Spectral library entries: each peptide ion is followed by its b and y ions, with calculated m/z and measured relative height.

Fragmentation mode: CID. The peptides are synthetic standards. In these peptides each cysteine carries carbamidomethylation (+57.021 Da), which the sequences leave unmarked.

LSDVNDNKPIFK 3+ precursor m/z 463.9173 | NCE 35
MZ = 147.113 abundance = 1 label = y1
MZ = 147.594 abundance = 1 label = y2++
MZ = 201.123 abundance = 14 label = b2
MZ = 204.136 abundance = 1 label = y3++
MZ = 252.663 abundance = 1 label = y4++
MZ = 294.181 abundance = 1 label = y2
MZ = 316.150 abundance = 2 label = b3
MZ = 316.710 abundance = 1 label = y5++
MZ = 407.265 abundance = 1 label = y3
MZ = 415.219 abundance = 1 label = b4
MZ = 431.245 abundance = 1 label = y7++
MZ = 492.243 abundance = 1 label = b9++
MZ = 504.318 abundance = 4 label = y4
MZ = 529.262 abundance = 1 label = b5
MZ = 548.785 abundance = 1 label = b10++
MZ = 595.314 abundance = 95 label = y10++
MZ = 622.320 abundance = 1 label = b11++
MZ = 632.413 abundance = 1 label = y5
MZ = 638.830 abundance = 100 label = y11++
MZ = 644.289 abundance = 31 label = b6
MZ = 746.456 abundance = 1 label = y6
MZ = 758.332 abundance = 1 label = b7
MZ = 861.483 abundance = 1 label = y7
MZ = 886.427 abundance = 1 label = b8
MZ = 975.526 abundance = 1 label = y8
MZ = 983.479 abundance = 1 label = b9
MZ = 1096.563 abundance = 1 label = b10

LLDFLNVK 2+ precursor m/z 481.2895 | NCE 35
MZ = 147.113 abundance = 1 label = y1
MZ = 227.175 abundance = 22 label = b2
MZ = 246.181 abundance = 1 label = y2
MZ = 342.202 abundance = 7 label = b3
MZ = 360.224 abundance = 3 label = y3
MZ = 368.205 abundance = 1 label = y6++
MZ = 424.747 abundance = 1 label = y7++
MZ = 473.308 abundance = 5 label = y4
MZ = 489.271 abundance = 1 label = b4
MZ = 602.355 abundance = 2 label = b5
MZ = 620.377 abundance = 10 label = y5
MZ = 716.398 abundance = 1 label = b6
MZ = 735.404 abundance = 100 label = y6
MZ = 815.466 abundance = 1 label = b7
MZ = 848.488 abundance = 6 label = y7

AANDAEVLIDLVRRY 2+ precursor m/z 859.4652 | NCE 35
MZ = 257.124 abundance = 1 label = b3
MZ = 338.182 abundance = 4 label = y2
MZ = 372.151 abundance = 3 label = b4
MZ = 443.188 abundance = 2 label = b5
MZ = 467.777 abundance = 1 label = y7++
MZ = 494.283 abundance = 2 label = y3
MZ = 524.319 abundance = 2 label = y8++
MZ = 572.231 abundance = 4 label = b6
MZ = 573.853 abundance = 22 label = y9++
MZ = 593.352 abundance = 7 label = y4
MZ = 638.375 abundance = 3 label = y10++
MZ = 671.299 abundance = 8 label = b7
MZ = 673.893 abundance = 100 label = y11++
MZ = 706.436 abundance = 71 label = y5
MZ = 731.407 abundance = 8 label = y12++
MZ = 768.928 abundance = 15 label = b14++
MZ = 784.384 abundance = 9 label = b8
MZ = 788.428 abundance = 4 label = y13++
MZ = 821.463 abundance = 6 label = y6
MZ = 823.947 abundance = 3 label = y14++
MZ = 897.468 abundance = 5 label = b9
MZ = 934.547 abundance = 2 label = y7
MZ = 1012.495 abundance = 8 label = b10
MZ = 1047.631 abundance = 3 label = y8
MZ = 1125.579 abundance = 1 label = b11
MZ = 1146.699 abundance = 2 label = y9
MZ = 1224.647 abundance = 1 label = b12
MZ = 1275.742 abundance = 1 label = y10
MZ = 1346.779 abundance = 1 label = y11
MZ = 1380.748 abundance = 5 label = b13
MZ = 1461.806 abundance = 1 label = y12
MZ = 1536.849 abundance = 1 label = b14

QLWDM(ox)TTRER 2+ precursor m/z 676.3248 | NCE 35
MZ = 242.150 abundance = 9 label = b2
MZ = 304.162 abundance = 8 label = y2
MZ = 405.200 abundance = 33 label = y6++
MZ = 428.229 abundance = 5 label = b3
MZ = 460.263 abundance = 4 label = y3
MZ = 524.748 abundance = 3 label = b8++
MZ = 543.256 abundance = 28 label = b4
MZ = 555.753 abundance = 9 label = y8++
MZ = 561.310 abundance = 23 label = y4
MZ = 589.269 abundance = 10 label = b9++
MZ = 612.296 abundance = 100 label = y9++
MZ = 662.358 abundance = 16 label = y5
MZ = 690.292 abundance = 4 label = b5
MZ = 791.339 abundance = 6 label = b6
MZ = 809.393 abundance = 23 label = y6
MZ = 892.387 abundance = 4 label = b7
MZ = 924.420 abundance = 2 label = y7
MZ = 1048.488 abundance = 3 label = b8
MZ = 1110.500 abundance = 1 label = y8
MZ = 1177.531 abundance = 14 label = b9
MZ = 1223.584 abundance = 8 label = y9

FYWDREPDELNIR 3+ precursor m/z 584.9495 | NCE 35
MZ = 175.119 abundance = 1 label = y1
MZ = 258.169 abundance = 1 label = y4++
MZ = 288.203 abundance = 1 label = y2
MZ = 311.139 abundance = 9 label = b2
MZ = 322.690 abundance = 1 label = y5++
MZ = 384.677 abundance = 1 label = b5++
MZ = 402.246 abundance = 2 label = y3
MZ = 428.730 abundance = 7 label = y7++
MZ = 449.198 abundance = 1 label = b6++
MZ = 493.251 abundance = 4 label = y8++
MZ = 497.218 abundance = 2 label = b3
MZ = 497.725 abundance = 2 label = b7++
MZ = 515.330 abundance = 2 label = y4
MZ = 555.238 abundance = 3 label = b8++
MZ = 571.302 abundance = 2 label = y9++
MZ = 612.245 abundance = 1 label = b4
MZ = 619.759 abundance = 2 label = b9++
MZ = 628.815 abundance = 11 label = y10++
MZ = 644.373 abundance = 2 label = y5
MZ = 676.301 abundance = 2 label = b10++
MZ = 721.855 abundance = 100 label = y11++
MZ = 759.400 abundance = 1 label = y6
MZ = 768.346 abundance = 1 label = b5
MZ = 803.386 abundance = 6 label = y12++
MZ = 856.452 abundance = 2 label = y7
MZ = 897.389 abundance = 3 label = b6
MZ = 985.495 abundance = 7 label = y8
MZ = 994.442 abundance = 1 label = b7
MZ = 1109.469 abundance = 1 label = b8
MZ = 1238.511 abundance = 1 label = b9